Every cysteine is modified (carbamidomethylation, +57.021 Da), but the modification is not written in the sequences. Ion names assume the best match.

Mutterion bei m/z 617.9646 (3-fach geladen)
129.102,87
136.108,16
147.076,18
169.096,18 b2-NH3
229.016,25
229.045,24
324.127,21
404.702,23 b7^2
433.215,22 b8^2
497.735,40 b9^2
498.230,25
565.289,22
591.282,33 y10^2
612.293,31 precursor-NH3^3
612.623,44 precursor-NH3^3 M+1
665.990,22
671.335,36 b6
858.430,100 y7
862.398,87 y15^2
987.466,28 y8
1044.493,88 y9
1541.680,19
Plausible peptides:
  KGDQELHGEPTRIQED, probability 0.90
Modifications: none
Chemical formula: C76H122N24O30
Theoretical neutral mass: 1850.8759 Da
Intensity explained: 66%
Bonds covered: 5 of 15
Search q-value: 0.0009
Specificity: one end was not made by the enzyme
Stretches of unproven order: G2-L6, P10-D16

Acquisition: The sample was taken from Homo sapiens. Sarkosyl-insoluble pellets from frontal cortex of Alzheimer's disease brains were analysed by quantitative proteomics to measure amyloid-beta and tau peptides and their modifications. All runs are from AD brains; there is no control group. Conditions of this sample: material: frontal cortex; clinical group: Alzheimer's disease. Enzyme used for proteolysis: Lys-N. Spectra were acquired by HCD fragmentation; the instrument was Orbitrap Eclipse.